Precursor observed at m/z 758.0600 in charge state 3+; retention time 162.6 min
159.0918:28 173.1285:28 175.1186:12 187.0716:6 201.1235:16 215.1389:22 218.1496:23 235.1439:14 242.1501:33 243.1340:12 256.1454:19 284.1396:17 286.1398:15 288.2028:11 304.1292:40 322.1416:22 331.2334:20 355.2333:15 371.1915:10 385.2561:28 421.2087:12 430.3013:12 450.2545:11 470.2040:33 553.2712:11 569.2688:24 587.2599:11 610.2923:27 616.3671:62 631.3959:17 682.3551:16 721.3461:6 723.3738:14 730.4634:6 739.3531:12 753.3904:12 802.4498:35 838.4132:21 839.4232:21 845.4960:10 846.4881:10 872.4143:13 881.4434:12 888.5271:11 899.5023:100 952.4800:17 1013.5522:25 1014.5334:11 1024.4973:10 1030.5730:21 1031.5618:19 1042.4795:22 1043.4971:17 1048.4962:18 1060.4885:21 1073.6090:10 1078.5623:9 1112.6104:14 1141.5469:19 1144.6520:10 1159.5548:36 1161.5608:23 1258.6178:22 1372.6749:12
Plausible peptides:
  ASYVAWGHSTVVNPWGEVLAK isolated at M+1 | 90%
Mods: none
Calculated mass: 2270.1484 Da
Matched intensity: 55%
Cleavages seen: 12 of 20
Protein's organism: Homo sapiens
Measured neutral mass: 2271.158 Da (M+1 peak)
Order not shown by the fragments: A1-Y3, A5-H8, S9-T10, G16-E17, A20-K21
Peak identities:
ion	m/z
y8	899.5023
y6	616.3671
b3-18	304.1292
b11	1159.5548
y7	802.4498
internal PWGE	470.2040
W immonium	159.0918
y9	1013.5522
y2	218.1496
b3	322.1416
b10-18	1042.4795
b12	1258.6178
b10	1060.4885
y3	331.2334
internal PW-28	256.1454
b11-18	1141.5469
internal PW	284.1396
internal PWGEVL	682.3551
y2-17	201.1235
internal GEV	286.1398
y10	1112.6104
b8	872.4143
b13	1372.6749
y4	430.3013
b4	421.2087
y16-18^2	881.4434
y8^2	450.2545
internal GE	187.0716

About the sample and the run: The sample comes from Homo sapiens. The sample: material: colon mucosa biopsy (sigmoid); clinical group: healthy control; method: nanoLC C18, Q Exactive Plus, positive DDA, label-free. Enzyme used for proteolysis: trypsin. Peptide fragmentation: HCD.